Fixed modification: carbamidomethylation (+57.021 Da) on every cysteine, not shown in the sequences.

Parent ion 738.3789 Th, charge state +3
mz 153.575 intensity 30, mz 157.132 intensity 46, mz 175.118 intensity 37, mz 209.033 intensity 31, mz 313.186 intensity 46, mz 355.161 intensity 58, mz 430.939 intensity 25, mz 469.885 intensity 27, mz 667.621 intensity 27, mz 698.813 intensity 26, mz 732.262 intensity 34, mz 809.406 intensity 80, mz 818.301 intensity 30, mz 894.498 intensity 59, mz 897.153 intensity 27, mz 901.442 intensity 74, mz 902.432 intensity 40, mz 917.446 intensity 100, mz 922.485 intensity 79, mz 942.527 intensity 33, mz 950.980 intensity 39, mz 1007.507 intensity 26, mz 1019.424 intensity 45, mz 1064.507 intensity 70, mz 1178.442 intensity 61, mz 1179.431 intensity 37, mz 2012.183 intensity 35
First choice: LAQVGLGGMGHKFPAELSGGMR (60%)
Fragment assignments:
| m/z | ion |
|---|---|
| 917.446 | y9 |
| 901.442 | y18^2 |
| 1064.507 | y10 |
| 313.186 | b3 |
| 157.132 | a2 |
| 950.980 | y19^2 |
| 175.118 | y1 |
Likely also present: RPCPALGGLICSLCCGEHR [z=3] - b8 809.406, y6 818.301, b9 922.485, y9 1178.442

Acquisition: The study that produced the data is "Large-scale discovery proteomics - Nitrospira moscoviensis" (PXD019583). Organism(s): Nitrospira moscoviensis. Conditions of this sample: run type: fraction series; strain: M-1; genome: NZ_CP011801.1; material: cells; medium: NOB mineral salts medium with nitrite; setting: membrane bioreactor, steady state; extract: soluble protein fraction, high pH reversed-phase fractionated; fraction: high pH fraction 7. Digestion protease: trypsin. Tandem mass spectra were obtained on Q Exactive.